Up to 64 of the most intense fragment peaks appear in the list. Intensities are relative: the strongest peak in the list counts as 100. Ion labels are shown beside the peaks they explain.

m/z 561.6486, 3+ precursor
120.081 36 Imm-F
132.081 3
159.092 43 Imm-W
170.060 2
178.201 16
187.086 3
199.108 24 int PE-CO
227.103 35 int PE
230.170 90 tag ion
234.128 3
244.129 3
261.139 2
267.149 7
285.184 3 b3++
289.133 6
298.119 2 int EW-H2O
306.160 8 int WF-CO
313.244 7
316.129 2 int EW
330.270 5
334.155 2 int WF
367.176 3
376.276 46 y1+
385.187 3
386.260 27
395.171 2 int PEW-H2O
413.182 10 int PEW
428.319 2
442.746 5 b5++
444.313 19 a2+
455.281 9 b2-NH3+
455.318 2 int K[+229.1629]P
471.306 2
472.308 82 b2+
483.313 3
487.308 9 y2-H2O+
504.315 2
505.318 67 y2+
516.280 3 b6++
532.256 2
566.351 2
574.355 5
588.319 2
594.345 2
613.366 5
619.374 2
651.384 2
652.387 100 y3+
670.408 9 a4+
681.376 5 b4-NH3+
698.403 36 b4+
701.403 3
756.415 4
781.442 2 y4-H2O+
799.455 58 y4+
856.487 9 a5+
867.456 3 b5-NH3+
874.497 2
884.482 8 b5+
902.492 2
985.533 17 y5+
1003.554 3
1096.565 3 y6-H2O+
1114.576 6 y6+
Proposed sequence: NK[+229.1629]PEWFFEK[+229.1629] [99%]
Modifications: a TMT 6/10/11-plex tag on K2 and a TMT 6/10/11-plex tag on K9
Formula: C76[13C]8H121N15[15N]2O19
Calculated monoisotopic mass: 1681.9234 Da
Precursor error: +0.4 ppm
Share of listed intensity explained: 85%
Bonds covered: 7 of 8
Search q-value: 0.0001
Protein match: Glutathione S-transferase omega-1 (Gsto1, O09131)
Protein's organism: Mus musculus
Order taken from the database: N1-K2

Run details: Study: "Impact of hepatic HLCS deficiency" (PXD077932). Species: Mus musculus. Conditions of this sample: run type: fraction series; material: liver; genotype: Hlcs floxed; time: 24 h fasted; tmt mix: eGFP-injected control and iCre-injected Hlcs liver knockout; fraction: 7. The protease here was trypsin. Precursors were fragmented using HCD; instrument: Orbitrap Fusion Lumos.